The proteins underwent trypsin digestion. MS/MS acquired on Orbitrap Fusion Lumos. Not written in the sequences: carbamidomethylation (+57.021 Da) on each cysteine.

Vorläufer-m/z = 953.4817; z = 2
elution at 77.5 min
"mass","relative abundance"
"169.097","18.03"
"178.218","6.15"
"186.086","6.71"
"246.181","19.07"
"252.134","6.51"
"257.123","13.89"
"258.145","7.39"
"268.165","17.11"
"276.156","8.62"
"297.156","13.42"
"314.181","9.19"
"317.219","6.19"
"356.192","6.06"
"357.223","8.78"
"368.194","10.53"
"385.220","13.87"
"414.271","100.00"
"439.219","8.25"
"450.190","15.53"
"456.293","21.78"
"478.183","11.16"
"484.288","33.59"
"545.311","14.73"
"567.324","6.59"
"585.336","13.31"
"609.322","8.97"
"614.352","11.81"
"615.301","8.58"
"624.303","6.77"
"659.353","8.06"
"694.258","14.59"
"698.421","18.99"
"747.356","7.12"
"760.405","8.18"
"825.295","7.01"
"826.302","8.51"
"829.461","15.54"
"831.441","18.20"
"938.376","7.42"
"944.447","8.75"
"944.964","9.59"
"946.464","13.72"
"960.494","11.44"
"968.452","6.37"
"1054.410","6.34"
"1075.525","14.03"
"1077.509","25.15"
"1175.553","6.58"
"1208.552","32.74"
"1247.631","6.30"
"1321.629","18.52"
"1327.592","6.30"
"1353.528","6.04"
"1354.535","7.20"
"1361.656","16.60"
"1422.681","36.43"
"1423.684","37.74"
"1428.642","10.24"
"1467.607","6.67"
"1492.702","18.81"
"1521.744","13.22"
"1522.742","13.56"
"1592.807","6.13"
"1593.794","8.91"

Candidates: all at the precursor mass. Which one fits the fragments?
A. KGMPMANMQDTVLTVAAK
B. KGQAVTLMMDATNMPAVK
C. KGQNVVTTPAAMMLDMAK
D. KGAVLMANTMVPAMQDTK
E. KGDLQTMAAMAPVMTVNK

B

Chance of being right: 99%
Assigned peaks:
b2-NH3: 169.10
internal-GQ: 186.09
y2: 246.18
internal-GQA: 257.12
internal-PAV: 268.17
b3-NH3: 297.16
b3: 314.18
y3: 317.22
internal-GQAV: 356.19
a4: 357.22
b4-NH3: 368.19
b4: 385.22
y4: 414.27
a5: 456.29
b5: 484.29
y5: 545.31
b6-H2O: 567.32
b6: 585.34
b12-H2O++: 615.30
b12++: 624.30
y6: 659.35
b7: 698.42
y7: 760.41
b8: 829.46
y8: 831.44
parent-NH3++: 944.96
y9: 946.46
b9: 960.49
b10: 1075.53
y10: 1077.51
y11: 1208.55
b12: 1247.63
y12: 1321.63
b13: 1361.66
y13: 1422.68
y13 M+1: 1423.68
b14: 1492.70
y14: 1521.74
y14 M+1: 1522.74
y15: 1592.81